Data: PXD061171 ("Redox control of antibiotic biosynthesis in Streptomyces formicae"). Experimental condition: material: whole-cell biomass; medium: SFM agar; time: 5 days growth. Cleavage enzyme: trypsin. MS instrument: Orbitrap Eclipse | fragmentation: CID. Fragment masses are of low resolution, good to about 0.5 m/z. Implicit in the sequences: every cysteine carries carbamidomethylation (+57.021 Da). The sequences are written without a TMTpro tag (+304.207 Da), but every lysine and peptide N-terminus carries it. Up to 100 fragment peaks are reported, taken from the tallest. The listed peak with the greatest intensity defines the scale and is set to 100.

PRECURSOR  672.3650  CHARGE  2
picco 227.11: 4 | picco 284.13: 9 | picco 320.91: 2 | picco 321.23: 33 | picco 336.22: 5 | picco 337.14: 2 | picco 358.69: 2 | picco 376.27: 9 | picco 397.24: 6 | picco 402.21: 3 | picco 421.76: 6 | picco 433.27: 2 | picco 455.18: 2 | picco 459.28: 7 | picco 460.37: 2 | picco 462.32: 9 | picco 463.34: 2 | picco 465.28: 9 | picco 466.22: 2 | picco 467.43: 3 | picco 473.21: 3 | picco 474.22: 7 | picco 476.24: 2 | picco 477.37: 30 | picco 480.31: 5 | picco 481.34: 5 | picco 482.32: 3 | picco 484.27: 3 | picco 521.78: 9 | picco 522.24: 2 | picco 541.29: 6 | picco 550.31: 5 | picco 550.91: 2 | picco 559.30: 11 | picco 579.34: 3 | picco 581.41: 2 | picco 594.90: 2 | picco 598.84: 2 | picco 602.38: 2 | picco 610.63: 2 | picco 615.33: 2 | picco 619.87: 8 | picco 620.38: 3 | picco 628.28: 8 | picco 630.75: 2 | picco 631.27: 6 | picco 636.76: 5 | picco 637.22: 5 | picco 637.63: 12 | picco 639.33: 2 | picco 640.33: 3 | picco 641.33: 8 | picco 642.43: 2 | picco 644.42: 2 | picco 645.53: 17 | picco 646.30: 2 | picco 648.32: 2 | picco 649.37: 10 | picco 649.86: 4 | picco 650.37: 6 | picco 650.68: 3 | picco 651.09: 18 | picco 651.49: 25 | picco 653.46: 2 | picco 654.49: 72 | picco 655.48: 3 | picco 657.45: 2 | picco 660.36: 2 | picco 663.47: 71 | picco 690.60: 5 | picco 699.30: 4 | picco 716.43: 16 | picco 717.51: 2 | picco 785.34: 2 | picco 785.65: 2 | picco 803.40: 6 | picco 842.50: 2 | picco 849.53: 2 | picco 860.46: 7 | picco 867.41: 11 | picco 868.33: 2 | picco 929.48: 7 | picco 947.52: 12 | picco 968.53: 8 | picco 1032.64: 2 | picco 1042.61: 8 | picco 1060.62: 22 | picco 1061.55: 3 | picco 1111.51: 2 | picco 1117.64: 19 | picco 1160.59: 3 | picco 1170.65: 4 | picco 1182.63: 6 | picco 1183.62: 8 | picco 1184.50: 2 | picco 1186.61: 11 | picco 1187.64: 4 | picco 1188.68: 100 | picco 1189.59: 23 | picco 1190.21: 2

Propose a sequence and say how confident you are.
ATPAASGSLGAH
Probability correct: 0.99
Not ruled out: n/a

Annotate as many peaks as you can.
mz,ion
227.11,y2
284.13,y3
376.27,b1
397.24,y4
459.28,b2-H2O
460.37,b2-H2O M+1
477.37,b2
484.27,y5
541.29,y6
628.28,y7
645.53,b4
663.47,precursor-H2O²⁺
699.30,y8
716.43,b5
717.51,b5 M+1
803.40,b6
860.46,b7
867.41,y10
868.33,y10 M+1
929.48,b8-H2O
947.52,b8
968.53,y11
1042.61,b9-H2O
1060.62,b9
1061.55,b9 M+1
1117.64,b10
1170.65,b11-H2O
1188.68,b11
1189.59,b11 M+1

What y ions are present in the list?
y2, y3, y4, y5, y6, y7, y8, y10 and y11.